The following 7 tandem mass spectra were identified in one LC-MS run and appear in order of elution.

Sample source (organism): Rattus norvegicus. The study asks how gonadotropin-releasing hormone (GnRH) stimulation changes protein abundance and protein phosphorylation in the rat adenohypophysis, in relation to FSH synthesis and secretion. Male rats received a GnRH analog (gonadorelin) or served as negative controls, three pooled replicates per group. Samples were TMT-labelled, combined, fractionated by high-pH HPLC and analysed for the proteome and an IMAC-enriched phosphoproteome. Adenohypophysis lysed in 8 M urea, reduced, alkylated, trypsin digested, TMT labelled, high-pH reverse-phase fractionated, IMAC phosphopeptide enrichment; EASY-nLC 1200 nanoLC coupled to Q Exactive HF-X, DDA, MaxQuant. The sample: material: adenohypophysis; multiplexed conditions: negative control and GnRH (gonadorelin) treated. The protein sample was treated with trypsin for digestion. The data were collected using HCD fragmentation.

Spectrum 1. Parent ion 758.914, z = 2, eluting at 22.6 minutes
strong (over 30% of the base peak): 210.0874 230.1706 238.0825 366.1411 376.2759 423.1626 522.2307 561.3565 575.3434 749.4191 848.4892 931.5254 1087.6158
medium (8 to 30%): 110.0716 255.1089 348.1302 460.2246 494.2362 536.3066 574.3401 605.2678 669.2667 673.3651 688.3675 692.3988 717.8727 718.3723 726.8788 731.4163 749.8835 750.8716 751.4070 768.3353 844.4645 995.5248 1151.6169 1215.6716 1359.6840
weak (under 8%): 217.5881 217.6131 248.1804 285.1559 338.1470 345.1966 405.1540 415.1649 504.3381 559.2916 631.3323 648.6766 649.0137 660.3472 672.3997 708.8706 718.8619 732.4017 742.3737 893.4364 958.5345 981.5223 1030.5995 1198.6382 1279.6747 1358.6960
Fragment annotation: y(1) +K(tmt) = 376.2759; y(2) +C(cam) = 536.3066; y(3) +H = 673.3651; y(6) +TAL = 958.5345; b(1) +(tmt)-D = 345.1966; b(2) +D = 460.2246; b(3) +V = 559.2916; b(4) +T = 660.3472; b(6) +AL = 844.4645; b(7) +H = 981.5223; Imm-H = 110.0716; cleaved tag = 230.1706
Best hit: (tmt)-DDVTALHC(cam)K(tmt)
Assignment confidence: 90%

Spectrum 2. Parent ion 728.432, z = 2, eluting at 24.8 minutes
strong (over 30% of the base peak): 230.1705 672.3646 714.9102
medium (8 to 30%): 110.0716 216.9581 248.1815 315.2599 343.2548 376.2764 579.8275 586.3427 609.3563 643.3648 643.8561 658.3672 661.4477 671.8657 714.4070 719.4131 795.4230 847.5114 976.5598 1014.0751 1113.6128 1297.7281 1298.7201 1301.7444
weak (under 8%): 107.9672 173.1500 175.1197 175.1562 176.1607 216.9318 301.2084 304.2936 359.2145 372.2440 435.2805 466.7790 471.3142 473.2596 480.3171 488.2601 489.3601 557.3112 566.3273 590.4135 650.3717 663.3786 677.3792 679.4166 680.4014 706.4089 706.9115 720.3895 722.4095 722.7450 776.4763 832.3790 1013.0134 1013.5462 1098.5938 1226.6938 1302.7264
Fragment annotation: y(1) +K(tmt) = 376.2764; y(2) +L = 489.3601; y(3) +T = 590.4135; y(4) +A = 661.4477; y(5) +D = 776.4763; y(6) +A = 847.5114; y(7) +E = 976.5598; y(8) +H = 1113.6128; y(8)++ = 557.3112; b(1) +(tmt)-L = 343.2548; b(2) +H = 480.3171; b(3) +E = 609.3563; b(4) +A = 680.4014; b(5) +D = 795.4230; a(1) = 315.2599; Imm-H = 110.0716; cleaved tag = 230.1705
Best hit: (tmt)-LHEADATLK(tmt)
Assignment confidence: 99%

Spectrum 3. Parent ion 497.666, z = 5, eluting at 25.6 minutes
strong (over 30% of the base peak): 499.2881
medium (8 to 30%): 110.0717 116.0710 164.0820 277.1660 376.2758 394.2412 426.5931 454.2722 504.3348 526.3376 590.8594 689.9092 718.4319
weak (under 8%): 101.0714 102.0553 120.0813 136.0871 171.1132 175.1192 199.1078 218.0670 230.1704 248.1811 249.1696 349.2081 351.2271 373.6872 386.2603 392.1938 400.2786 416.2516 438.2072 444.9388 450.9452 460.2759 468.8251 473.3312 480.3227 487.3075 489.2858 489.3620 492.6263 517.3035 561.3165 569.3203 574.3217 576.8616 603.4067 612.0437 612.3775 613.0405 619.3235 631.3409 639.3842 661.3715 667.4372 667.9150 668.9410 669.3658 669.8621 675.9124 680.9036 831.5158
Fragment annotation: y(1) +K(tmt) = 376.2758; y(2) +Q = 504.3348; b(2) +(tmt)-GV = 386.2603; b(3) +M = 517.3035; b(4) +G = 574.3217; b(5) +G = 631.3409; y(2)-NH3 = 487.3075; y(4)-NH3++ = 351.2271; b(3)-H2O = 499.2881; Imm-Q = 101.0714; Imm-E = 102.0553; Imm-H = 110.0717; cleaved tag = 230.1704
Best hit: (tmt)-GVMGGQSAGPQHTEAETIQK(tmt)
Assignment confidence: 90%

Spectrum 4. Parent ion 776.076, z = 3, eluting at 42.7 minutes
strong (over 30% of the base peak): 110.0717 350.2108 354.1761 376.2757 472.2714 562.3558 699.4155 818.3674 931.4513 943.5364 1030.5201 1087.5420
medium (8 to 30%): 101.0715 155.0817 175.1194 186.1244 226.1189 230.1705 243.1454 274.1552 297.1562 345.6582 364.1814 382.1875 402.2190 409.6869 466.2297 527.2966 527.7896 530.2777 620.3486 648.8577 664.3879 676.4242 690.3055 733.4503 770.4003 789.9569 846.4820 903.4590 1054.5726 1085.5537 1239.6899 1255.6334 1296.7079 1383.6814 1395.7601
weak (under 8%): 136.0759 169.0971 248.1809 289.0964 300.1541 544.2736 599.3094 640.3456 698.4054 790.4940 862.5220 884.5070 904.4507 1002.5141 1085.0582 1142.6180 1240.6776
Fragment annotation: y(1) +K(tmt) = 376.2757; y(2) +W = 562.3558; y(3) +H = 699.4155; y(3)++ = 350.2108; y(4) +F = 846.4820; y(5) +P = 943.5364; y(5)++ = 472.2714; y(8) +PAQ = 1239.6899; y(8)++ = 620.3486; y(9) +G = 1296.7079; y(9)++ = 648.8577; b(2) +(tmt)-GD = 402.2190; b(3) +Q = 530.2777; b(4) +C(cam) = 690.3055; b(5) +Q = 818.3674; b(6) +L = 931.4513; b(7) +V = 1030.5201; b(8) +G = 1087.5420; b(10) +PA = 1255.6334; b(11) +Q = 1383.6814; y(6)-NH3 = 1054.5726; y(6)-NH3++ = 527.7896; y(9)-NH3++ = 640.3456; a(6) = 903.4590; parent-NH3+++ = 770.4003; int(GP) = 155.0817; int(PA) = 169.0971; int(QP) = 226.1189; int(QC(cam)) = 289.0964; int(PAQ) = 297.1562; int(GPAQ) = 354.1761; int(PFH) = 382.1875; Imm-Q = 101.0715; Imm-H = 110.0717; cleaved tag = 230.1705
Best hit: (tmt)-GDQC(cam)QLVGPAQPFHWK(tmt)
Assignment confidence: 99%

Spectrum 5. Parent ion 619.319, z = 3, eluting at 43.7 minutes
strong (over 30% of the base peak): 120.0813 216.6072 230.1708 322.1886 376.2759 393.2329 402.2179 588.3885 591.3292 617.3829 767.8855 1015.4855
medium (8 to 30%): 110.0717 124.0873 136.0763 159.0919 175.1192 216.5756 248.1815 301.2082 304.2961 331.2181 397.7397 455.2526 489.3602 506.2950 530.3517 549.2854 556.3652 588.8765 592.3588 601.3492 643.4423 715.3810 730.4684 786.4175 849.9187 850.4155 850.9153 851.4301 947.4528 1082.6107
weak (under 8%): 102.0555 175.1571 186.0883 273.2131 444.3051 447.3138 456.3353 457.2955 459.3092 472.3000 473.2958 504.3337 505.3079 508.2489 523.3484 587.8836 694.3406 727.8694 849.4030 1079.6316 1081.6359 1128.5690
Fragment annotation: y(1) +R = 175.1192; y(2) +F = 322.1886; y(4)++ +K(tmt)D = 397.7397; y(5)++ +D = 455.2526; y(9)++ = 727.8694; b(2) +(tmt)-GD = 402.2179; b(3) +F = 549.2854; b(6) +PWD = 947.4528; b(9)++ +DK(tmt)D = 767.8855; Imm-F = 120.0813; Imm-W = 159.0919; cleaved tag = 230.1708
Best hit: (tmt)-GDFPWDDK(tmt)DFR
Assignment confidence: 99%

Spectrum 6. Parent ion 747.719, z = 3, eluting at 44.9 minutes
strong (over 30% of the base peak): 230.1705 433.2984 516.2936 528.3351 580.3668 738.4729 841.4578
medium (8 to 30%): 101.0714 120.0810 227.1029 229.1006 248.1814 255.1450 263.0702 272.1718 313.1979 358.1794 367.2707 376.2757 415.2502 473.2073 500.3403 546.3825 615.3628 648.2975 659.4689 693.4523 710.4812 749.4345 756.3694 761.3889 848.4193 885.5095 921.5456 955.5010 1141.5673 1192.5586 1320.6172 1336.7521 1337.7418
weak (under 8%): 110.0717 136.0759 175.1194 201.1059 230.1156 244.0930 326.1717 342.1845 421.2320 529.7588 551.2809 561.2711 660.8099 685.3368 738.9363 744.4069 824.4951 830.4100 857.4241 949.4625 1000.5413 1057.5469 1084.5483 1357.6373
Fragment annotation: y(1) +K(tmt) = 376.2757; y(2) +G = 433.2984; y(3) +F = 580.3668; y(4) +L = 693.4523; y(5) +M = 824.4951; y(6) +P = 921.5456; b(3) +(tmt)-ESD = 561.2711; b(4) +S = 648.2975; b(5) +L = 761.3889; b(6) +S = 848.4193; b(7) +T = 949.4625; b(9) +QD = 1192.5586; b(10) +Q = 1320.6172; b(6)-H2O = 830.4100; int(PML) = 342.1845; Imm-Q = 101.0714; Imm-F = 120.0810; cleaved tag = 230.1705
Best hit: (tmt)-ESDSLSTQDQPMLFGK(tmt)
Assignment confidence: 99%

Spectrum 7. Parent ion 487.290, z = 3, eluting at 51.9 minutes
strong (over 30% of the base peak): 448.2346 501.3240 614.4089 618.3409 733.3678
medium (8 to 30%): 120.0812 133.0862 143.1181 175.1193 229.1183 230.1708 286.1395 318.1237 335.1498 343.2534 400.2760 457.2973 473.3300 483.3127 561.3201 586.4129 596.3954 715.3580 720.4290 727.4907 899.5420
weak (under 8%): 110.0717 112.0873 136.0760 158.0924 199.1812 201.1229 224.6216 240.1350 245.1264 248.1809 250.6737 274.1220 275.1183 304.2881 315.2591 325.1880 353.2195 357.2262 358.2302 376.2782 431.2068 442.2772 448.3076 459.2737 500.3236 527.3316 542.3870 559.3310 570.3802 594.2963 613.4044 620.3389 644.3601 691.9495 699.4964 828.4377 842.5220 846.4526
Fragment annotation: y(1) +R = 175.1193; y(2) +C(cam) = 335.1498; y(3) +I = 448.2346; y(3)++ = 224.6216; y(4) +I = 561.3201; y(5) +G = 618.3409; y(6) +D = 733.3678; y(7) +L = 846.4526; b(1) +(tmt)-I = 343.2534; b(2) +G = 400.2760; b(3) +T = 501.3240; b(4) +L = 614.4089; b(5) +L = 727.4907; b(6) +D = 842.5220; b(7) +G = 899.5420; y(1)-NH3 = 158.0924; y(2)-NH3 = 318.1237; y(3)-NH3 = 431.2068; y(6)-H2O = 715.3580; y(7)-H2O = 828.4377; b(3)-H2O = 483.3127; b(4)-H2O = 596.3954; a(1) = 315.2591; a(3) = 473.3300; a(4) = 586.4129; a(5) = 699.4964; int(LD-CO) = 201.1229; int(LD) = 229.1183; int(IC(cam)) = 274.1220; int(LDG) = 286.1395; Imm-R-NH3 = 112.0873; cleaved tag = 230.1708
Best hit: (tmt)-IGTLLDGIIC(cam)R
Assignment confidence: 99%